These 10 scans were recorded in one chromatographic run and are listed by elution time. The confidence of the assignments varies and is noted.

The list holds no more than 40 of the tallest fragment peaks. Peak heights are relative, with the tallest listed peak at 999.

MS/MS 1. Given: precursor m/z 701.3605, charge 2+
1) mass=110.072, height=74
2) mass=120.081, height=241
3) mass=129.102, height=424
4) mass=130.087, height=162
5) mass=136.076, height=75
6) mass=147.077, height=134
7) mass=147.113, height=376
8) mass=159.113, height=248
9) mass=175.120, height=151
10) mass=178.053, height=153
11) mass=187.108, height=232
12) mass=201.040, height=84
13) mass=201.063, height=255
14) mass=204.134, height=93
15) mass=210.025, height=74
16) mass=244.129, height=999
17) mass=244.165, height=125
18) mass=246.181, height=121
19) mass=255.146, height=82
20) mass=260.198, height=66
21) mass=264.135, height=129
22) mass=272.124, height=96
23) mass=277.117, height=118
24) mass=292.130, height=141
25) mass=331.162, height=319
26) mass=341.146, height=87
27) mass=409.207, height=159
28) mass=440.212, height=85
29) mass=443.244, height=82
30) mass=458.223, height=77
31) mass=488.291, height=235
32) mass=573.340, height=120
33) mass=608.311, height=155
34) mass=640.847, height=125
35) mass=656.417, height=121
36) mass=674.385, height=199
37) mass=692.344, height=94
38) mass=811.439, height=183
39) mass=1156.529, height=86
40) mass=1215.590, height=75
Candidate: SVFEQHTAAGQVK, probability 99%
Assignments:
- 110.072: H immonium
- 120.081: F immonium
- 129.102: y(1)-H2O
- 130.087: y(1)-NH3
- 147.113: y(1)
- 159.113: a(2)
- 187.108: b(2)
- 244.129: internal-TAA
- 246.181: y(2)
- 573.340: y(6)
- 608.311: y(11)(2+)
- 674.385: y(7)
- 692.344: parent-H2O(2+)
- 811.439: y(8)
- 1156.529: b(11)
- 1215.590: y(11)

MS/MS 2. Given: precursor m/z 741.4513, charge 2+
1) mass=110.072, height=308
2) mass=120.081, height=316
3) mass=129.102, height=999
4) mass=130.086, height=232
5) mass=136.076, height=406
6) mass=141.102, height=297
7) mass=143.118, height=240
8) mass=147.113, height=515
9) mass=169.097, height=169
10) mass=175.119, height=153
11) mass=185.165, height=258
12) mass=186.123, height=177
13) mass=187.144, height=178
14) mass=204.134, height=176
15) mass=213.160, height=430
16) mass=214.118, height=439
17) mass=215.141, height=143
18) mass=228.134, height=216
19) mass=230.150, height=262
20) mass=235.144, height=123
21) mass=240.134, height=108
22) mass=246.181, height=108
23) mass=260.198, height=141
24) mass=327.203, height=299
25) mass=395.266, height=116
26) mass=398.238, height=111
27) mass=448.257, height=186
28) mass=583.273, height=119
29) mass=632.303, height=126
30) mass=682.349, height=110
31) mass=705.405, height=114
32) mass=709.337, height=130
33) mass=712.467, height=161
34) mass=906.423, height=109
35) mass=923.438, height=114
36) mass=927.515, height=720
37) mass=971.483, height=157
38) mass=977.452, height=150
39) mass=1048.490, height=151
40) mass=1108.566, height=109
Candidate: VLLTKPEVQEVVK, probability 90%
Assignments:
- 129.102: y(1)-H2O
- 130.086: y(1)-NH3
- 147.113: y(1)
- 185.165: a(2)
- 213.160: b(2)
- 246.181: y(2)
- 327.203: internal-TKP
- 583.273: internal-PEVQE
- 927.515: y(8)

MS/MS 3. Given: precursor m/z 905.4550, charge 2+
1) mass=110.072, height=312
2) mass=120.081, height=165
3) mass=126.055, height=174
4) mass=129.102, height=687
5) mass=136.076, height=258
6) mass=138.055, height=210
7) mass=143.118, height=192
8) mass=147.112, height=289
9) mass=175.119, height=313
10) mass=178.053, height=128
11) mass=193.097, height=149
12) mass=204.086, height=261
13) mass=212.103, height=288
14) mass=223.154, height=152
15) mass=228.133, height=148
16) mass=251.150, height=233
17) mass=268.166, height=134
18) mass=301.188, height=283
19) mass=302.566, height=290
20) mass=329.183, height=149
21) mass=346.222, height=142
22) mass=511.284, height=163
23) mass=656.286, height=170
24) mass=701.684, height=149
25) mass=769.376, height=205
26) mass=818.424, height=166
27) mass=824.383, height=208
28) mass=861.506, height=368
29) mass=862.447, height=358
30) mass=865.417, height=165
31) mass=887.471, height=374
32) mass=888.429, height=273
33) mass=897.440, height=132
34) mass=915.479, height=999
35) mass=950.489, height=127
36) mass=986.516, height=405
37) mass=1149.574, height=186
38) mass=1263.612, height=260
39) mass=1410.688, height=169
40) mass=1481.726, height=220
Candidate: ATGVAFNYAPGEEDKLK, probability 99%
Assignments:
- 120.081: F immonium
- 129.102: y(1)-H2O
- 136.076: Y immonium
- 147.112: y(1)
- 212.103: b(3)-H2O
- 228.133: internal-GVA
- 301.188: a(4)
- 329.183: b(4)
- 656.286: internal-PGEEDK
- 818.424: y(7)
- 824.383: b(8)
- 915.479: y(8)
- 986.516: y(9)
- 1149.574: y(10)
- 1263.612: y(11)
- 1410.688: y(12)
- 1481.726: y(13)

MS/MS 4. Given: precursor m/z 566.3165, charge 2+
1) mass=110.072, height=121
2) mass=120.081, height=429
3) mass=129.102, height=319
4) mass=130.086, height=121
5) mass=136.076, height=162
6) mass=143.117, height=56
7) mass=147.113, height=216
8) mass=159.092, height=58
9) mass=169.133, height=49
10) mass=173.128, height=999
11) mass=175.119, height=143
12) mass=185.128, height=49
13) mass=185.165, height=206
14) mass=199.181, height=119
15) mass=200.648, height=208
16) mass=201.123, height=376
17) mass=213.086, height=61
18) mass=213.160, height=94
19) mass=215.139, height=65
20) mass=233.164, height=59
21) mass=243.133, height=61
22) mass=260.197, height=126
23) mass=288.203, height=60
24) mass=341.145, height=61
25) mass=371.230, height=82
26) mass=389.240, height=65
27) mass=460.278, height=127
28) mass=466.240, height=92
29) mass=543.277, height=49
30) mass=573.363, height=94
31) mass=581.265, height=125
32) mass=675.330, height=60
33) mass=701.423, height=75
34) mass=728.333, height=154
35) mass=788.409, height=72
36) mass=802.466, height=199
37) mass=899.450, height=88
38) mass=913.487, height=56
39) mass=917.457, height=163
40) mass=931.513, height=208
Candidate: SLETQLAELK, probability 99%
Assignments:
- 129.102: y(1)-H2O
- 130.086: y(1)-NH3
- 147.113: y(1)
- 173.128: a(2)
- 185.128: internal-LA
- 201.123: b(2)
- 215.139: internal-LE-CO
- 243.133: internal-LE
- 260.197: y(2)
- 371.230: y(3)-H2O
- 389.240: y(3)
- 460.278: y(4)
- 573.363: y(5)
- 701.423: y(6)
- 802.466: y(7)
- 913.487: y(8)-H2O
- 931.513: y(8)

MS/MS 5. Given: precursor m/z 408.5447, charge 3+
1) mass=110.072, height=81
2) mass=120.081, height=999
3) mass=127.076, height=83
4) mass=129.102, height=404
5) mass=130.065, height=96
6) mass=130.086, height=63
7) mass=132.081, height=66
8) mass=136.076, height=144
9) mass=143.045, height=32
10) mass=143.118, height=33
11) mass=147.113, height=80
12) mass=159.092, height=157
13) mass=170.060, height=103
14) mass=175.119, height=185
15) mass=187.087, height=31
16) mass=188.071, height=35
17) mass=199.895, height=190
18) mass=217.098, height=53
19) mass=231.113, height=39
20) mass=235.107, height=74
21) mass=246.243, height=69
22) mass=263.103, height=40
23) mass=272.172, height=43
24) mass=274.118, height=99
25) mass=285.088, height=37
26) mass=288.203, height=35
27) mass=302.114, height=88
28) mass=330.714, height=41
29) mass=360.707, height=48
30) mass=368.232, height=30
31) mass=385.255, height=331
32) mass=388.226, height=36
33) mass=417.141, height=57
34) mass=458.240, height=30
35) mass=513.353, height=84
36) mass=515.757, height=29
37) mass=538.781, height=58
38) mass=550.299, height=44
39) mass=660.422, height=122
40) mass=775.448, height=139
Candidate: FDWDFKPIR, probability 99%
Assignments:
- 120.081: F immonium
- 159.092: W immonium
- 175.119: y(1)
- 235.107: a(2)
- 263.103: b(2)
- 274.118: internal-DW-CO
- 288.203: y(2)
- 302.114: internal-DW
- 330.714: y(5)(2+)
- 368.232: y(3)-NH3
- 385.255: y(3)
- 388.226: y(6)(2+)
- 417.141: internal-DWD
- 513.353: y(4)
- 538.781: y(8)(2+)
- 660.422: y(5)
- 775.448: y(6)

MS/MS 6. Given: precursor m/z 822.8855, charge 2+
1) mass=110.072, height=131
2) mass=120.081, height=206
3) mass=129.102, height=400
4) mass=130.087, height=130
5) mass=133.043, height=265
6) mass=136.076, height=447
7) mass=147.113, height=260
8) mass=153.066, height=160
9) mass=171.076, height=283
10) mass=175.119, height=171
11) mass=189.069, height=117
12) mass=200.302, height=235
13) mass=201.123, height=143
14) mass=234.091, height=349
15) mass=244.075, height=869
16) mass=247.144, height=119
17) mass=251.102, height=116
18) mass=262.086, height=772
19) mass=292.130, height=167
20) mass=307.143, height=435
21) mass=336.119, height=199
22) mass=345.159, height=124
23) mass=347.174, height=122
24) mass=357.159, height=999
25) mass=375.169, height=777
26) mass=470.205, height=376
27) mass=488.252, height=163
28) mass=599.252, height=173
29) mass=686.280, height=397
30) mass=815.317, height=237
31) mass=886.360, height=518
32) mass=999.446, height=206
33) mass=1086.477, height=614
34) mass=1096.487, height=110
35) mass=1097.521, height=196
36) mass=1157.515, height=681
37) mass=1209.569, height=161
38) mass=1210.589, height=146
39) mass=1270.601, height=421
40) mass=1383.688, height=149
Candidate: C(cam)TILASLAESEYC(cam)K, probability 99%
Assignments:
- 129.102: y(1)-H2O
- 130.087: y(1)-NH3
- 133.043: a(1)
- 136.076: Y immonium
- 147.113: y(1)
- 201.123: internal-SL
- 234.091: a(2)
- 244.075: b(2)-H2O
- 262.086: b(2)
- 307.143: y(2)
- 347.174: a(3)
- 357.159: b(3)-H2O
- 375.169: b(3)
- 470.205: y(3)
- 488.252: b(4)
- 599.252: y(4)
- 686.280: y(5)
- 815.317: y(6)
- 886.360: y(7)
- 999.446: y(8)
- 1086.477: y(9)
- 1157.515: y(10)
- 1270.601: y(11)
- 1383.688: y(12)

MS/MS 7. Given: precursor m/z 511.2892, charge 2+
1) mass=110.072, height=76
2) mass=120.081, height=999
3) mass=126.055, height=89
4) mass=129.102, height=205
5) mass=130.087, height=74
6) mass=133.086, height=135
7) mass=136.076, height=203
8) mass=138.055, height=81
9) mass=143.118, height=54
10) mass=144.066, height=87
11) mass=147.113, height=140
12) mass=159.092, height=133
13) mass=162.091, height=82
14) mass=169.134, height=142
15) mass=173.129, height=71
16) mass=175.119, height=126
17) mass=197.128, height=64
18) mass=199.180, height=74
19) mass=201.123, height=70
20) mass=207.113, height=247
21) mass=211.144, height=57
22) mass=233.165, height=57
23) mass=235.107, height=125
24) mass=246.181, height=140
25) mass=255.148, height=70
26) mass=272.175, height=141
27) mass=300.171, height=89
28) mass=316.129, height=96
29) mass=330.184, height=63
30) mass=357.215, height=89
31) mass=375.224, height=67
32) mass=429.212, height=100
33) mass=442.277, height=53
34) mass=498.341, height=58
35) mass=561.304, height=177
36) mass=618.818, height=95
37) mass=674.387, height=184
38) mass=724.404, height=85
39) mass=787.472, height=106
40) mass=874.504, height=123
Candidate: FSILWEVK, probability 99%
Assignments:
- 120.081: F immonium
- 129.102: y(1)-H2O
- 130.087: y(1)-NH3
- 147.113: y(1)
- 159.092: W immonium
- 173.129: internal-SI-CO
- 201.123: internal-SI
- 207.113: a(2)
- 235.107: b(2)
- 246.181: y(2)
- 272.175: internal-LW-CO
- 300.171: internal-LW
- 316.129: internal-WE
- 330.184: b(3)-H2O
- 357.215: y(3)-H2O
- 375.224: y(3)
- 429.212: internal-LWE
- 561.304: y(4)
- 674.387: y(5)
- 787.472: y(6)
- 874.504: y(7)

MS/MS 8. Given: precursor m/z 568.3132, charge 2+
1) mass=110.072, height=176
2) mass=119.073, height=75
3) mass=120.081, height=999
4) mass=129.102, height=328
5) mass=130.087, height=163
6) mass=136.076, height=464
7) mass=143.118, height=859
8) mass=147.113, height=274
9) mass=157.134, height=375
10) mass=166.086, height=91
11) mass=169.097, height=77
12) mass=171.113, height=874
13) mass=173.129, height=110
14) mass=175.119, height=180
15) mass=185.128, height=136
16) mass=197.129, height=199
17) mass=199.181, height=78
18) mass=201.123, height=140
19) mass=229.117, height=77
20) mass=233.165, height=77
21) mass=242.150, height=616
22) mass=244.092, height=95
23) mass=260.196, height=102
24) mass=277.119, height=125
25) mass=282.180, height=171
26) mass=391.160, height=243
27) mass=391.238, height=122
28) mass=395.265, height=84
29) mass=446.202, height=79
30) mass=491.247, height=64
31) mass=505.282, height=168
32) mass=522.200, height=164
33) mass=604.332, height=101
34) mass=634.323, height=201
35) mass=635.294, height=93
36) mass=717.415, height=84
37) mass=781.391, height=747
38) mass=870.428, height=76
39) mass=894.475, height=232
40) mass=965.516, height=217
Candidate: GLAIFENMIK, probability 99%
Assignments:
- 120.081: F immonium
- 129.102: y(1)-H2O
- 130.087: y(1)-NH3
- 143.118: a(2)
- 147.113: y(1)
- 157.134: internal-LA-CO
- 171.113: b(2)
- 185.128: internal-LA
- 242.150: b(3)
- 244.092: internal-EN
- 260.196: y(2)
- 277.119: internal-FE
- 391.160: internal-FEN
- 391.238: y(3)
- 505.282: y(4)
- 522.200: internal-FENM
- 634.323: y(5)
- 781.391: y(6)
- 894.475: y(7)
- 965.516: y(8)

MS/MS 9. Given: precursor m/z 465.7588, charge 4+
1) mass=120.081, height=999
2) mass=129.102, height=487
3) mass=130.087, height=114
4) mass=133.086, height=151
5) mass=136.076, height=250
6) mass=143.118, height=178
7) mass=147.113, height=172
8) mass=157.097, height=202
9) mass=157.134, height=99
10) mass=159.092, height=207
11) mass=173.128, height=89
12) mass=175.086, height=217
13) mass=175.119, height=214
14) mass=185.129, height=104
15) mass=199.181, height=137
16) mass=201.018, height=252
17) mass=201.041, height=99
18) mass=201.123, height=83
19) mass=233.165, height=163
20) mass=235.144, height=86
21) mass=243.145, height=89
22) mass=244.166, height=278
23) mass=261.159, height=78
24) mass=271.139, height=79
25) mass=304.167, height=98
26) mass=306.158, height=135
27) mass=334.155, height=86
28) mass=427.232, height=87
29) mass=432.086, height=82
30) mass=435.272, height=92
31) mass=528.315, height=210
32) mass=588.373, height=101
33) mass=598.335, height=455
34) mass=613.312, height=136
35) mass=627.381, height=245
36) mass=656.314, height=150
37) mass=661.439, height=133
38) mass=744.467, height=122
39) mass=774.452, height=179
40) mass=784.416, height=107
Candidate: DKHGITAILAAIWEGHK, probability 60%; something unlisted, probability 40%
Assignments:
- 129.102: y(1)-H2O
- 130.087: y(1)-NH3
- 147.113: y(1)
- 159.092: W immonium
- 656.314: y(5)

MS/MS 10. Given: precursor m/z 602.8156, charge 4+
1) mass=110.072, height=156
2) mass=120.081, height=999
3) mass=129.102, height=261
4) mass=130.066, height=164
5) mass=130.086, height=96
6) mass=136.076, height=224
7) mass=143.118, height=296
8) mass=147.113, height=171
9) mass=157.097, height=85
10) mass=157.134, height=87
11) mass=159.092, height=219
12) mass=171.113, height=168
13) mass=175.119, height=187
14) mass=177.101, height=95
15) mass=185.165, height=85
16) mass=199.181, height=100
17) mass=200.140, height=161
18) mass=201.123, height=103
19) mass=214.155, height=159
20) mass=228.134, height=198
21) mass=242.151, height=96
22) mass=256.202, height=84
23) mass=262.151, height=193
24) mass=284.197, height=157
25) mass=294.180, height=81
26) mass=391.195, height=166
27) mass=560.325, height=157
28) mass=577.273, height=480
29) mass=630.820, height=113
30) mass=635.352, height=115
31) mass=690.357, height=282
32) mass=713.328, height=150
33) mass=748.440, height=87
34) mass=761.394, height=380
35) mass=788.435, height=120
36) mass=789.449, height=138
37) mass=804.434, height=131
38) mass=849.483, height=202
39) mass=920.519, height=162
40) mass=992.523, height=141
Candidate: INPQHTIPTLVDNGFALWESR, probability 90%
Assignments:
- 110.072: H immonium
- 120.081: F immonium
- 159.092: W immonium
- 175.119: y(1)
- 200.140: a(2)
- 228.134: b(2)
- 262.151: y(2)
- 391.195: y(3)
- 577.273: y(4)
- 690.357: y(5)
- 761.394: y(6)
- 804.434: b(7)

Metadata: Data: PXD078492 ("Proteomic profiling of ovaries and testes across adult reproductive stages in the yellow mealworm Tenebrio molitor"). Sample species: Tenebrio molitor. The study profiles the proteomes of adult yellow mealworm gonads to follow reproductive ageing. Ovaries and testes were taken from one eclosion cohort at 1, 20 and 50 days after eclosion: newly emerged adults, peak oviposition and post-peak. Sample details: material: ovary; time: 1 days post-eclosion. Digested with trypsin. The mass spectrometer used was Q Exactive HF, with HCD as the fragmentation method.